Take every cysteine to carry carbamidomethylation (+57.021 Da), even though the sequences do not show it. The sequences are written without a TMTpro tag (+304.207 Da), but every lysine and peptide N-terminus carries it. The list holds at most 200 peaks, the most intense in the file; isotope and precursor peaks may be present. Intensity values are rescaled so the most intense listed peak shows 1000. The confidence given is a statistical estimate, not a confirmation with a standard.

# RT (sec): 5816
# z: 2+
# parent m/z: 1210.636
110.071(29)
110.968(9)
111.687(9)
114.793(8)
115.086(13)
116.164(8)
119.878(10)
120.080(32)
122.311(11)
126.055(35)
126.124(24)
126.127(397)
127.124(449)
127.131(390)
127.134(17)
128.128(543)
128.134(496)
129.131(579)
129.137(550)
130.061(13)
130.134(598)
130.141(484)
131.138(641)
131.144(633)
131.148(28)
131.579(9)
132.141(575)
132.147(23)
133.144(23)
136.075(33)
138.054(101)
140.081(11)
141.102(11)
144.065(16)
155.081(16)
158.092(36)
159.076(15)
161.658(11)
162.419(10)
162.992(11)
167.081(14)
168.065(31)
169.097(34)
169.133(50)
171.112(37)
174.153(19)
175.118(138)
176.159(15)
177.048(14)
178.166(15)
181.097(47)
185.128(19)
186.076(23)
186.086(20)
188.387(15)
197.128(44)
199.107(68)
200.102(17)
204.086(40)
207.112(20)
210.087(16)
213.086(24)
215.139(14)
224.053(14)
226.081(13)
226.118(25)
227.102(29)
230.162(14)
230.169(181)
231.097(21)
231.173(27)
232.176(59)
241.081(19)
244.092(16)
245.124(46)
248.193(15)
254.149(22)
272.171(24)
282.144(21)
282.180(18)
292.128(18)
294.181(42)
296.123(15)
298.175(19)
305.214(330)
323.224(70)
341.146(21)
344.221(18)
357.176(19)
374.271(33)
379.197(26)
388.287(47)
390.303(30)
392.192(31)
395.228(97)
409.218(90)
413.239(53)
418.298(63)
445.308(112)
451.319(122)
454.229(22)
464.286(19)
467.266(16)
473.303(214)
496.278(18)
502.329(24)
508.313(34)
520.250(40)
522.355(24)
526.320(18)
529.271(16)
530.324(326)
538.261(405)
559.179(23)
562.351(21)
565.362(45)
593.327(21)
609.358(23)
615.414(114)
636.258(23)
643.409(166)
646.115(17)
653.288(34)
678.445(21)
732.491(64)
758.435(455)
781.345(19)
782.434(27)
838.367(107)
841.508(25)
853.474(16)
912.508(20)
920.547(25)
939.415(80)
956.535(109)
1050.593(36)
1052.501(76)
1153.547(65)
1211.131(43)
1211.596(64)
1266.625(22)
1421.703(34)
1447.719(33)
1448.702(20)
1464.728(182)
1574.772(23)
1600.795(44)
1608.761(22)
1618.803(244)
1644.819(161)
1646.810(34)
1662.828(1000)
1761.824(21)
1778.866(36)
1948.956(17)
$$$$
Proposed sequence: PAGIDPTPTLTLTGQDEFSR (almost certain)
Chemical formula: C100[13C]7H171N25[15N]2O36 | Calculated monoisotopic mass: 2419.2556 Da | Explained intensity: 79% | From protein: Integrin alpha-5 (Itga5, P11688) | Neutral mass: 2419.257 Da
Marked peaks: y1 = 175.12, y3 = 409.22, y4 = 538.26, y5 = 653.29, y6 = 781.35, y7 = 838.37, y8 = 939.42, y9 = 1052.50, y10 = 1153.55, y11 = 1266.63, y13 = 1464.73, y15 = 1662.83, b2 = 473.30, b3 = 530.32, b4 = 643.41, b5 = 758.44, b7 = 956.54, y1-17 = 158.09, y2-17 = 245.12, y3-17 = 392.19, y4-18 = 520.25, y5-17 = 636.26, y15-18 = 1644.82, a1 = 374.27, a2 = 445.31, a3 = 502.33, a4 = 615.41, TG internal = 159.08, GI internal = 171.11, PT-18 internal = 181.10, GQ internal = 186.09, TL-18 internal = 197.13, PT internal = 199.11, DP internal = 213.09, TL internal = 215.14, QD internal = 244.09, AGID internal = 357.18, TPTL internal = 413.24, PTLTL internal = 526.32, imm. F = 120.08, tag ion = 305.21, reporter ion = 126.12, reporter ion = 126.13, reporter ion = 127.12, reporter ion = 127.13, reporter ion = 127.13, reporter ion = 128.13, reporter ion = 128.13, reporter ion = 129.13, reporter ion = 129.14, reporter ion = 130.13, reporter ion = 130.14, reporter ion = 131.14, reporter ion = 131.14, reporter ion = 131.15, reporter ion = 132.14, reporter ion = 132.15, reporter ion = 133.14

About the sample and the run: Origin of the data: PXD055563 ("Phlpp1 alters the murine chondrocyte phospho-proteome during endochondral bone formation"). This sample is of Mus musculus origin. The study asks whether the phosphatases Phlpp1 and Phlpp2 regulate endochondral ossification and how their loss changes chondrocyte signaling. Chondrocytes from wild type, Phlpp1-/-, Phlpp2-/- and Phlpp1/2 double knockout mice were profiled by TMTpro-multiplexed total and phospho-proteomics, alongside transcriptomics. Recorded for this sample: material: chondrocytes; extract: total protein (unenriched); fraction: 12. Peptides were generated by digestion with trypsin. Instrument = Orbitrap Fusion Lumos.